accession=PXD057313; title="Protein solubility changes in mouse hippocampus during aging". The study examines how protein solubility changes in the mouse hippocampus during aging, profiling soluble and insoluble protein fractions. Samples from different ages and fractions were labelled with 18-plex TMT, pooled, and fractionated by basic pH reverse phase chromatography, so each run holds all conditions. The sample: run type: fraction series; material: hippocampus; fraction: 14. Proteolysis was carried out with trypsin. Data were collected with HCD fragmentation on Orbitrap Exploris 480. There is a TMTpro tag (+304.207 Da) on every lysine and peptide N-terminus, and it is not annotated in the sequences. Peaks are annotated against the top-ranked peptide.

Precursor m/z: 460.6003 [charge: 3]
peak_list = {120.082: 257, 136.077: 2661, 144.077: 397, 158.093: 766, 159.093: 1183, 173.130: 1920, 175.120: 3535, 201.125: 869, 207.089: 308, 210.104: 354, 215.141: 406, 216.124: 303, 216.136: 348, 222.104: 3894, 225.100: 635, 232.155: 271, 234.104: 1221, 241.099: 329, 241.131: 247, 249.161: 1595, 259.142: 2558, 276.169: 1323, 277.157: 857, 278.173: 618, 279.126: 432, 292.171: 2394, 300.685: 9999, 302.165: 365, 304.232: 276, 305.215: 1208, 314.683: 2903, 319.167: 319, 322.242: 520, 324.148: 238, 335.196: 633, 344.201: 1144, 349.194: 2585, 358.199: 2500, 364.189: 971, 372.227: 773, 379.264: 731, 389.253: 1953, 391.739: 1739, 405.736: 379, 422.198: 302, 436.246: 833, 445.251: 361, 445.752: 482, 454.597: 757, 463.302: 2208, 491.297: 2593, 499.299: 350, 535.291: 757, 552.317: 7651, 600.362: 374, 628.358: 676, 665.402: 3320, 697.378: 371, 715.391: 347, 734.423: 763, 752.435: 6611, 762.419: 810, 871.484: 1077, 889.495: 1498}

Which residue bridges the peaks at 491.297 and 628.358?
That is a gap of 137.061, so it matches histidine (H) (residue mass 137.059).

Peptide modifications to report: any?
No modification to report.

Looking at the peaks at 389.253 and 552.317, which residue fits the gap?
The match is tyrosine (Y): gap 163.064, residue mass 163.063.

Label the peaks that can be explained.
Y immonium = 136.077; y1-NH3 = 158.093; W immonium = 159.093; int(SI-CO) = 173.130; y1 = 175.120; int(SI) = 201.125; int(HS-H2O) = 207.089; int(IT) = 215.141; int(HS) = 225.100; int(IY-CO) = 249.161; y2-NH3 = 259.142; y2 = 276.169; int(IY) = 277.157; tag ion = 305.215; b2++ = 314.683; b3-H2O++ = 349.194; b3++ = 358.199; int(SIY) = 364.189; y3-NH3 = 372.227; y3 = 389.253; b4-H2O++ = 405.736; y7-H2O++ = 436.246; y7++ = 445.251; p-H2O+++ = 454.597; a1 = 463.302; b1 = 491.297; y4-NH3 = 535.291; y4 = 552.317; a2 = 600.362; b2 = 628.358; y5 = 665.402; b3-H2O = 697.378; b3 = 715.391; y6-H2O = 734.423; y6 = 752.435; y7-H2O = 871.484; y7 = 889.495

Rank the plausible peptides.
WHSIYITR
Certainty: 0.99

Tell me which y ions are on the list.
y1, y2, y3, y4, y5, y6 and y7.

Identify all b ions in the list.
b1, b2 and b3.

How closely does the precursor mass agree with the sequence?
Since the calculated m/z is 460.5967, the error works out to +7.9 ppm.